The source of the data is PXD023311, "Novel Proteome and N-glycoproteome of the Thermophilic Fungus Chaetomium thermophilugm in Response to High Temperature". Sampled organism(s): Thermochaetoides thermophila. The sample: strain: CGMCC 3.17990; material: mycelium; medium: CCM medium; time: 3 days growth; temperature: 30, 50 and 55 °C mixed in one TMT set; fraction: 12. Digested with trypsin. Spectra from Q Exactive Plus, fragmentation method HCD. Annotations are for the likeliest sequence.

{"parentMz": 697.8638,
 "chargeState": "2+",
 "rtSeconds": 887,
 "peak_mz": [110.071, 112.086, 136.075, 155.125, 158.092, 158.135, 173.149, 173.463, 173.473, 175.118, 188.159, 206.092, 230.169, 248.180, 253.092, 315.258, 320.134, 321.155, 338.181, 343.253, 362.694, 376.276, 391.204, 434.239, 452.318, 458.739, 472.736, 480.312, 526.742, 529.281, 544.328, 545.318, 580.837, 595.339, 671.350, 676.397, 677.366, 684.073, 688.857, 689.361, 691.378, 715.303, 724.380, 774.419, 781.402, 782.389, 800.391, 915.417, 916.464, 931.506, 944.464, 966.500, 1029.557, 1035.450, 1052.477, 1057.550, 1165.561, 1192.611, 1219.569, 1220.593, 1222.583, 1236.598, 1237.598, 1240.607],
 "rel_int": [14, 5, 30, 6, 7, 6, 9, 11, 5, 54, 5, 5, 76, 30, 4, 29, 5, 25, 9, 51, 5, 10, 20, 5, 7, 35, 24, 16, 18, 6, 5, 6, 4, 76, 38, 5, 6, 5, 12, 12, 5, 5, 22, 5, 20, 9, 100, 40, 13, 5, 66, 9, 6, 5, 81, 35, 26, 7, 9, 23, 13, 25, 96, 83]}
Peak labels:
| m/z | ion |
|---|---|
| 175.118 | y1+ +R |
| 338.181 | y2+ +Y |
| 671.350 | y5+ +GYI |
| 800.391 | y6+ +E |
| 915.417 | y7+ +D |
| 1052.477 | y8+ +H |
| 526.742 | y8++ |
| 343.253 | b1+ +[TMT6plex]-L |
| 480.312 | b2+ +H |
| 595.339 | b3+ +D |
| 724.380 | b4+ +E |
| 362.694 | b4++ |
| 781.402 | b5+ +G |
| 391.204 | b5++ |
| 944.464 | b6+ +Y |
| 472.736 | b6++ |
| 1057.550 | b7+ +I |
| 529.281 | b7++ |
| 158.092 | y1-NH3+ |
| 321.155 | y2-NH3+ |
| 434.239 | y3-NH3+ |
| 1035.450 | y8-NH3+ |
| 315.258 | a1+ |
| 452.318 | a2+ |
| 916.464 | a6+ |
| 1029.557 | a7+ |
| 688.857 | precursor-H2O++ |
| 253.092 | int. HD |
| 110.071 | imm(H) |
| 112.086 | imm(R-NH3) |
| 136.075 | imm(Y) |
| 230.169 | intact tag |
| 689.361 | precursor-H2O++ isotope |
Potential peptides:
1. [TMT6plex]-LHDEGYIYR, 0.99
Molecular formula: C61[13C]4H96N15[15N]O18 | Theoretical neutral mass: 1393.7193 Da | Mass error: -4.5 ppm | Share of listed intensity explained: 66% | Bonds covered: 8 of 8 | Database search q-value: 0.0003 | Protein: Valine--tRNA ligase, mitochondrial (CTHT_0011860, G0S102) | Position in protein: 232-240 | Order not shown by the fragments: none